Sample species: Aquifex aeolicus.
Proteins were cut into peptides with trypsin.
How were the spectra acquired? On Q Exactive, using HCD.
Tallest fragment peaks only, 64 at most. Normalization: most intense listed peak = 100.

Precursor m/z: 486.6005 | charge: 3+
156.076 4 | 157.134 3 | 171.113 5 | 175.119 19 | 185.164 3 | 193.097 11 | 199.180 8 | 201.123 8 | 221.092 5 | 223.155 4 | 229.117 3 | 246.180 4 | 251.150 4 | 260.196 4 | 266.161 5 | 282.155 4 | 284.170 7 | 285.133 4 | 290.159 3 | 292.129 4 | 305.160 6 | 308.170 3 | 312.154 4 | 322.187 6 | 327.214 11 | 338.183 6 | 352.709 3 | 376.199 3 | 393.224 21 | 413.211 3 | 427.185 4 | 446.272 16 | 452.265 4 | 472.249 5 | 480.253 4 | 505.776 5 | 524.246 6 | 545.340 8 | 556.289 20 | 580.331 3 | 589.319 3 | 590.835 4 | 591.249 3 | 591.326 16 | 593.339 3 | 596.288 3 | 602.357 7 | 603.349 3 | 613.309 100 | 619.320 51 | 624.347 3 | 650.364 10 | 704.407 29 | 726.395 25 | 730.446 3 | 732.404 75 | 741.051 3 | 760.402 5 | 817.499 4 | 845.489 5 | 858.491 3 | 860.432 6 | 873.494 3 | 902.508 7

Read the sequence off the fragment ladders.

The precursor ion at m/z 486.6005 carries charge 3+, so its neutral mass is 1456.780 Da.

y ions read from the C-terminal end; the starting point is water plus a proton (19.018):
y1 175.119: +156.101 = R
y2 322.187: +147.068 = F
y3 393.224: +71.037 = A
y4 556.289: +163.065 = Y
y5 613.309: +57.020 = G
y6 726.395: +113.086 = L/I
How far from the last y ion to MH+? 731.39 = a gap, not read here

b series, reading in from the N-terminus, initial value a proton (1.007):
b ion 472.249: +471.242 = a gap, not read here
b ion 619.320: +147.071 = F
b ion 732.404: +113.084 = L/I
b ion 845.489: +113.085 = L/I
b ion 902.508: +57.019 = G

From these steps alone: [471.242]FLLGYAFR. Leu and Ile weigh the same, so both are written L.

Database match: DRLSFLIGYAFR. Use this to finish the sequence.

- DRLS: calculated 471.244, observed 471.242
Total: 1456.783 Da calculated, 1456.780 Da from the precursor.

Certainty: very high, 99%
What each peak is: 613.309: y5, 732.404: b6, 619.320: b5, 704.407: a6, 726.395: y6, 393.224: y3, 556.289: y4, 175.119: y1, 591.326: a5, 193.097: int(GY-CO), 201.123: int(LS), 902.508: b8, 322.187: y2, 305.160: y2-NH3, 472.249: b4, 171.113: int(IG), 845.489: b7, 221.092: int(GY), 292.129: int(GYA), 376.199: y3-NH3, 596.288: y5-NH3